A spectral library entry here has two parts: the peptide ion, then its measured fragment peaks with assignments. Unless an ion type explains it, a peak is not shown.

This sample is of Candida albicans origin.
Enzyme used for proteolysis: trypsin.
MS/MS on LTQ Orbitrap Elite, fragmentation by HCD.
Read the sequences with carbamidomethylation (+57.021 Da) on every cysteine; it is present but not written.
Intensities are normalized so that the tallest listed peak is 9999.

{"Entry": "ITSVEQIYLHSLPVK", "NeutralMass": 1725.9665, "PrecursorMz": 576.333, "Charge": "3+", "masses": [101.072,102.056,110.072,129.103,130.087,136.076,147.114,187.145,197.130,215.140,246.183,284.162,338.183,343.235,357.178,444.211,456.322,543.354,680.414,956.563,1069.652,1326.752], "heights": [2188,2313,3500,5627,3385,2617,6149,8731,6119,9999,1318,1607,1275,6079,1440,1318,1305,1973,2818,4636,1991,1265], "ion": ["immonium Q","immonium E","immonium H","y1-H2O+","y1-NH3+","immonium Y","y1+","a2+","b2-H2O+","b2+","y2+","b3-H2O+","internal LHS","y3+","internal VEQ","internal SVEQ","y4+","y5+","y6+","y8+","y9+","y11+"]}
Match probability: 0.99

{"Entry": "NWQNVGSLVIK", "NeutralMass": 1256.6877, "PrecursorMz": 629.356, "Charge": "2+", "masses": [101.072,129.103,130.087,147.114,159.093,185.166,201.124,213.161,240.135,258.146,260.198,273.136,283.119,284.103,301.131,357.216,359.267,429.192,616.407,715.475,829.518,940.552,957.580], "heights": [2348,2326,1866,4065,5869,1295,699,911,908,1448,3923,9999,690,1573,2234,1824,1245,2077,3711,1495,3525,2350,2309], "ion": ["immonium Q","y1-H2O+","y1-NH3+","y1+","immonium W","internal LV-CO","internal SL","internal LV","internal GSL-H2O","internal GSL","y2+","a2+","b2-H2O+","b2-NH3+","b2+","internal VGSL","y3+","b3+","y6+","y7+","y8+","y9-NH3+","y9+"]}
Match probability: 0.99

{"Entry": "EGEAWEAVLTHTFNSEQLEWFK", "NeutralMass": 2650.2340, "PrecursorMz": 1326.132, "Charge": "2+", "masses": [102.056,110.072,120.082,129.103,130.087,147.114,159.093,187.073,201.088,239.115,258.127,276.173,294.183,298.104,316.132,369.143,480.264,545.240,555.222,557.274,573.231,609.307,684.266,702.275,722.392,755.302,773.316,850.450,854.367,872.386,985.466,1066.531,1068.504,1180.566,1317.141,1428.689,1565.748,1649.779,1666.799,1779.885,1780.889,1801.805,1878.956,1949.984,2172.012], "heights": [1556,1397,1760,3210,2088,3362,9999,1507,2201,1199,1447,1162,7670,2695,3558,3929,8463,2285,3353,1081,3016,3920,2587,2645,2093,2335,4945,1805,1197,3259,1342,1490,1184,1686,2917,3259,4390,1005,4561,4320,5493,1025,1706,1672,1502], "ion": ["a1+","immonium H","immonium F","y1-H2O+","y1-NH3+","y1+","immonium W","b2+","internal EA","internal TH","internal AW","y2-H2O+","y2+","b3-H2O+","internal WE","b4-H2O+","y3+","a5+","b5-H2O+","internal QLEW","b5+","y4+","b6-H2O+","b6+","y5+","b7-H2O+","b7+","y6+","b8-H2O+","b8+","b9+","y8+","b10-H2O+","y9+","p-H2O++","y11+","y12+","y13-NH3+","y13+","y14+","y14+ isotope","b16+","y15+","y16+","b19+"]}
Match probability: 0.99

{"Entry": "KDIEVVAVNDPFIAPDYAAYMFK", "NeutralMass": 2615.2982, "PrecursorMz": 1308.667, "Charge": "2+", "masses": [120.082,129.103,136.077,147.113,171.113,201.125,213.088,226.119,229.118,244.130,245.129,294.182,339.204,357.218,358.215,376.151,425.223,429.249,447.189,486.258,518.226,557.333,567.319,585.328,588.289,659.326,684.399,730.358,755.435,854.508,893.424,1083.571,1105.504,1176.552,1289.632,1533.753], "heights": [2756,4658,3598,2240,1512,1377,1627,1361,1283,3403,2142,4599,1521,1394,1610,2749,2159,1455,2170,1795,1565,3242,1614,9169,2900,2164,8197,2088,5991,6576,4443,5888,9999,6889,2458,9716], "ion": ["immonium F","y1-H2O+","immonium Y","y1+","internal VA","internal DI-CO","internal DP","b2-H2O+","internal DI","b2+","internal PF","y2+","b3-H2O+","b3+","internal PFI","internal PDY","y3+","internal PFIA","internal APDY","b4+","internal PDYAA","a5+","b5-H2O+","b5+","y4+","y5+","b6+","y6+","b7+","b8+","y7+","b10+","y9+","y10+","y11+","y13+"]}
Match probability: 0.98

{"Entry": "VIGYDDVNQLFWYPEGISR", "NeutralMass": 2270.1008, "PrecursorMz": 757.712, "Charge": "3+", "masses": [101.072,102.056,120.082,136.077,159.093,175.120,185.166,199.109,201.124,213.161,214.156,227.104,233.166,242.151,243.110,245.129,261.161,262.152,270.183,284.126,329.681,334.156,432.259,561.303,641.333,658.357,663.301,821.419,1004.475,1007.500,1154.569], "heights": [1837,646,6967,6674,6259,1642,3401,959,719,1492,2301,1463,998,1477,1020,678,3462,579,594,920,1650,651,2182,1084,712,9999,1028,3964,954,3518,2671], "ion": ["immonium Q","immonium E","immonium F","immonium Y","immonium W","y1+","a2+","internal PE-CO","internal IS","b2+","internal QL-CO","internal PE","internal LF-CO","internal QL","internal NQ","y2-NH3+","internal LF","y2+","b3+","internal PEG","y6++","internal FW","y4+","y5+","y6-NH3+","y6+","b6+","y7+","b9+","y8+","y9+"]}
Match probability: 0.99

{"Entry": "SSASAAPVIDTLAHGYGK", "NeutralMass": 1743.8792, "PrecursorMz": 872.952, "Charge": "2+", "masses": [110.072,129.103,136.077,147.114,157.062,159.077,169.098,169.135,175.072,185.129,197.130,204.136,212.104,228.099,230.115,246.110,301.153,315.132,317.148,333.146,386.169,404.179,424.221,425.242,457.207,475.217,561.282,632.318,635.846,671.364,745.405,846.452,961.480,1074.565,1173.642,1252.678,1270.688,1341.724,1412.766], "heights": [784,1383,612,859,959,1894,522,2098,962,547,1605,829,1319,3523,1584,1226,523,1858,744,796,3142,1571,1546,1214,2112,1016,2966,1805,1891,571,608,1554,1792,2104,830,763,9999,1760,583], "ion": ["immonium H","y1-H2O+","immonium Y","y1+","b2-H2O+","internal SA","internal AP","internal PV-CO","b2+","internal LA","internal PV","y2+","internal ASA-H2O","b3-H2O+","internal ASA","b3+","internal ASAA","b4-H2O+","internal SASA","b4+","b5-H2O+","b5+","y4+","internal PVID","b6-H2O+","b6+","y5+","y6+","y12++","y13++","y7+","y8+","y9+","y10+","y11+","y12-H2O+","y12+","y13+","y14+"]}
Match probability: 0.99